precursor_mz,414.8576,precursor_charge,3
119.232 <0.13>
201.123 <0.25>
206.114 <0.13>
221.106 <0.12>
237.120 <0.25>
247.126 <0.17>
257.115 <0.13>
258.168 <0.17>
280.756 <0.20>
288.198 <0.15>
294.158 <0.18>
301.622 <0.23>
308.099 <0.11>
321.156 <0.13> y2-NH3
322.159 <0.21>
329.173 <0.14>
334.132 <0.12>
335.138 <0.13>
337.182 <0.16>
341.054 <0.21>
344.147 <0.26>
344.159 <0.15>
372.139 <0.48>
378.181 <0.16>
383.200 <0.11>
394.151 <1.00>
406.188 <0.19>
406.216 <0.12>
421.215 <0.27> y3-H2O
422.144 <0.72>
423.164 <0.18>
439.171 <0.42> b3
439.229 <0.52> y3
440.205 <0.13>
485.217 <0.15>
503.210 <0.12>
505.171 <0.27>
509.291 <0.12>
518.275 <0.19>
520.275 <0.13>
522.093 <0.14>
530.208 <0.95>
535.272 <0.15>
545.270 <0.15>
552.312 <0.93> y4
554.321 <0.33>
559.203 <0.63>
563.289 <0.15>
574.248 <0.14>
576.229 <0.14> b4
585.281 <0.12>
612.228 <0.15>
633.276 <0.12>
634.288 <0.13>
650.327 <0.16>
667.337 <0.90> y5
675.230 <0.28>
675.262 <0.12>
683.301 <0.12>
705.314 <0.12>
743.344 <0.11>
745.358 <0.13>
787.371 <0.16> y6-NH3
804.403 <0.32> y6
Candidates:
1. WDHHDITYR: probable, 95%
Mods: none | Chemical formula: C56H75N17O16 | Calculated mass: 1241.5578 Da | Error: -5.5 ppm | Matched intensity: 24% | Bond coverage: 4 of 8

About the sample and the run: Proteolysis was carried out with trypsin. The experiment used timsTOF Pro as its mass spectrometer.